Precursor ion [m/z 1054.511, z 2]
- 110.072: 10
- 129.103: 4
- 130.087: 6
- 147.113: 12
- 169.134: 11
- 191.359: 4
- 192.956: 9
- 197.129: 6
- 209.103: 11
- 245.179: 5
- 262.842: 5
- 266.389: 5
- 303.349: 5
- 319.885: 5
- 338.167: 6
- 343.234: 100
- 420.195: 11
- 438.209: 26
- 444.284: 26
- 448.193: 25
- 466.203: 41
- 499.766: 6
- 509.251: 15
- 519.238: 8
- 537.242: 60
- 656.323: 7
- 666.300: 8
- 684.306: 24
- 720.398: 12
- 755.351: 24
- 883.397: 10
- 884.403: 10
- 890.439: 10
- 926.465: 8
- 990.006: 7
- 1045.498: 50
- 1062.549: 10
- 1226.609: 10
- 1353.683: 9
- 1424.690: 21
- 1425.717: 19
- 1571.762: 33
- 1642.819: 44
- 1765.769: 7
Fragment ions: 147.113: y1 | 343.234: y3 | 444.284: y4 | 720.398: y6 | 1062.549: y9 | 1353.683: y11 | 1424.690: y12 | 1571.762: y13 | 1642.819: y14 | 890.439: y15^2+ | 990.006: y18^2+ | 466.203: b5 | 537.242: b6 | 684.306: b7 | 755.351: b8 | 883.397: b9 | 1765.769: b16 | 129.103: y1-H2O | 130.087: y1-NH3 | 448.193: b5-H2O | 519.238: b6-H2O | 666.300: b7-H2O | 438.209: a5 | 1045.498: precursor-H2O^2+ | 169.134: internal PV-CO | 197.129: internal PV | 209.103: internal AH | 110.072: imm(H) | 884.403: b9 isotope
Ranking:
1. EGAAHAFAQYNLDQ[Deamidated]FTPVK, probability 95%
Mods: deamidation on Q14
Chemical formula: C96H138N24O30
Calculated mass: 2107.0011 Da
Bond coverage: 12 of 18
Organism: Homo sapiens
Precursor neutral mass: 2107.007 Da

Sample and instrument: Sample origin: Homo sapiens. Cleaved with trypsin. Frag. method: HCD.